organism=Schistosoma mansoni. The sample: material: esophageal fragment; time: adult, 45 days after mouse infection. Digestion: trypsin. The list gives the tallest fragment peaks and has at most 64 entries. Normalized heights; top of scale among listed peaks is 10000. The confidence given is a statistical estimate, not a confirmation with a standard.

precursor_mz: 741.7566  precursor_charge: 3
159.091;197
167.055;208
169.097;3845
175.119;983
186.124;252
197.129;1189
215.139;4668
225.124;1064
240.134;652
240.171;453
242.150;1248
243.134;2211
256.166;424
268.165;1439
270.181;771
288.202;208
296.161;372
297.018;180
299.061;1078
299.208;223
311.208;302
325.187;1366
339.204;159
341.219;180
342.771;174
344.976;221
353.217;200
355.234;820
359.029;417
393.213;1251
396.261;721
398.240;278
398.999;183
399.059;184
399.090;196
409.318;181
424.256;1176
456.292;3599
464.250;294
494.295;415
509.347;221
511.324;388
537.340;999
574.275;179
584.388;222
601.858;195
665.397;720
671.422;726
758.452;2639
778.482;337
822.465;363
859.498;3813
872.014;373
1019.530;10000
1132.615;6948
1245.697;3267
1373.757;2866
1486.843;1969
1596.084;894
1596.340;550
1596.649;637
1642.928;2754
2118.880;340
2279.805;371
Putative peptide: ELAPAVGVLQLLC[+57.0215]TSSKPALR [confident, 99%]
Mods: carbamidomethylation on C13 | Elemental formula: C98H171N27O29S | Mass error: +1.0 ppm | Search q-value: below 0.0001 | Organism: Schistosoma mansoni | Measured neutral mass: 2222.248 Da | Residues whose order the peaks leave open: E1-L2, A3-V6, G7-V8, P18-A19
Annotation: 169.097 int AP, 175.119 y1, 215.139 a2, 225.124 b2-H2O, 240.134 int APA, 242.150 int LQ, 243.134 b2, 256.166 int VGV, 268.165 int PAV, 270.181 int GVL, 288.202 y2, 296.161 b3-H2O, 325.187 int PAVG, 339.204 int APAV, 341.219 int VLQ, 353.217 int LAPA, 355.234 int LQL, 393.213 b4-H2O, 398.240 int GVLQ, 424.256 int PAVGV, 456.292 y4, 464.250 b5-H2O, 537.340 int PAVGVL, 584.388 y5, 671.422 y6, 758.452 y7, 859.498 y8, 1019.530 y9, 1132.615 y10, 1245.697 y11, 1373.757 y12, 1486.843 y13, 1642.928 y15